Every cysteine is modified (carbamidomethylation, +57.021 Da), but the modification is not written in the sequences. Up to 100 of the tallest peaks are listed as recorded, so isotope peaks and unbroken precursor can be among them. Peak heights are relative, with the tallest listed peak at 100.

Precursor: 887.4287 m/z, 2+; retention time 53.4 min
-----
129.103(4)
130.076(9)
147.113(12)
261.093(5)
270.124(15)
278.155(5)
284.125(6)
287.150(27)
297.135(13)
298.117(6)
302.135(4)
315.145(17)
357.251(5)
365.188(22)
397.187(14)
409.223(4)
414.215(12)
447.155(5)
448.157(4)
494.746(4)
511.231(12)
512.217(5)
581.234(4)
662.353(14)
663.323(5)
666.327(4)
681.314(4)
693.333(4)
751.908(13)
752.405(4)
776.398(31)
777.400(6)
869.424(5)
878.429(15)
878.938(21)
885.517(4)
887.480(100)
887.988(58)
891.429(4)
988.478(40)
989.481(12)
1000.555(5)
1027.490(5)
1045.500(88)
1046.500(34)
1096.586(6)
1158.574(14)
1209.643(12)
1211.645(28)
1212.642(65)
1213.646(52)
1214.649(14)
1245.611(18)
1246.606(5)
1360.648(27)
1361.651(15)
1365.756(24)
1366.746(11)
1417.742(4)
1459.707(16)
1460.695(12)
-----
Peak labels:
y1: 147.113
y2: 278.155
y3: 365.188
y6: 662.353
y8: 776.398
y9: 891.429
y10: 988.478
y10++: 494.746
y11: 1045.500
y12: 1158.574
y13: 1245.611
y14: 1360.648
y15: 1459.707
b2: 315.145
b3: 414.215
y1-H2O: 129.103
y11-H2O: 1027.490
b2-H2O: 297.135
b2-NH3: 298.117
b3-NH3: 397.187
b4-H2O: 511.231
b4-NH3: 512.217
a2: 287.150
precursor-H2O++: 878.429
VDS-H2O internal: 284.125
VDS internal: 302.135
y8 isotope: 777.400
precursor-H2O++ isotope: 878.938
y10 isotope: 989.481
y11 isotope: 1046.500
y13 isotope: 1246.606
y14 isotope: 1361.651
Putative IDs:
1. QWVDSLGPDGGPTVSMK 0.99
Modified residues: none; Formula: C77H120N20O26S; Monoisotopic mass: 1772.8403 Da; Error: +1.4 ppm; Bonds covered: 12 of 16; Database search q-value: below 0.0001; Measured neutral mass: 1772.843 Da; Order not fixed by the main ion series: Q1-W2, P12-V14

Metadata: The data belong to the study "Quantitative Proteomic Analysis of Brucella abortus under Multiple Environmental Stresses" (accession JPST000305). Species of origin: Brucella abortus. Sample conditions: strain: 104-M; material: cells. Digested with trypsin. The mass spectrometer was Q Exactive.